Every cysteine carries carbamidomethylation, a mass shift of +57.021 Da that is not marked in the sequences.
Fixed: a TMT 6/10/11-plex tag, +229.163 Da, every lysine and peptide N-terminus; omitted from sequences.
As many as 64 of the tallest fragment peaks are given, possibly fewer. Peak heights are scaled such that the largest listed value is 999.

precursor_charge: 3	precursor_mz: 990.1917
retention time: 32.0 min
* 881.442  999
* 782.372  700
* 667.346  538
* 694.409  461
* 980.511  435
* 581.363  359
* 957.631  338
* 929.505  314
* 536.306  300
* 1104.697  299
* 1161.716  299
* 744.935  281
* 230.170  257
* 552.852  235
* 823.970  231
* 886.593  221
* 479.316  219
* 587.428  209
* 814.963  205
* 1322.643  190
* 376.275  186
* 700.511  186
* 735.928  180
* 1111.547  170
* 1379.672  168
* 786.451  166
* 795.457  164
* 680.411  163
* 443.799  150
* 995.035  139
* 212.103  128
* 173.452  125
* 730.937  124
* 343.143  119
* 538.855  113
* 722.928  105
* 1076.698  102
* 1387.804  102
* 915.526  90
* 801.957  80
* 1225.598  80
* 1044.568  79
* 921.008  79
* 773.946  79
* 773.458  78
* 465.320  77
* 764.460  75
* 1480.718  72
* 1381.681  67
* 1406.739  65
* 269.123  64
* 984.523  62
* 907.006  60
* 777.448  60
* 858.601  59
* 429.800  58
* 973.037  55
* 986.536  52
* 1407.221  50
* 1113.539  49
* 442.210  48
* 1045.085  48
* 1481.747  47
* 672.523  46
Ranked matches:
#1 KIWAFGPETTGPNMVVDMCK, very strong
Modified residues: only the fixed ones; Calculated mass: 2967.5629 Da; Precursor mass error: -3.2 ppm; Explained intensity: 82%; Cleavages seen: 18 of 19; Protein: Elongation factor 2 (LOS1, Q9ASR1); Protein positions: 633-652; Observed mass: 2967.553 Da
Peak assignments: 212.103 = internal PN, 230.170 = intact tag, 269.123 = internal GPN, 343.143 = internal PNM, 376.275 = y1+, 442.210 = internal PNMV, 443.799 = b3++, 479.316 = b4++, 536.306 = y2+, 552.852 = b5++, 581.363 = b6++, 587.428 = b1+, 667.346 = y3+, 672.523 = a2+, 694.409 = b8++, 700.511 = b2+, 735.928 = b9-H2O++, 744.935 = b9++, 782.372 = y4+, 786.451 = b10-H2O++, 795.457 = b10++, 814.963 = b11-H2O++, 823.970 = b11++, 858.601 = a3+, 881.442 = y5+, 886.593 = b3+, 921.008 = b13-NH3++, 957.631 = b4+, 980.511 = y6+, 984.523 = parent-NH3+++, 995.035 = b14++, 1044.568 = b15++, 1076.698 = a5+, 1104.697 = b5+, 1111.547 = y7+, 1161.716 = b6+, 1225.598 = y8+, 1322.643 = y9+, 1379.672 = y10+, 1387.804 = b8+, 1480.718 = y11+

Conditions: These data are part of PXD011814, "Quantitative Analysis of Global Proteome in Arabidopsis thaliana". Sample origin: Arabidopsis thaliana. The sample: material: seedling. The sample was digested using trypsin. Acquired on Q Exactive with HCD.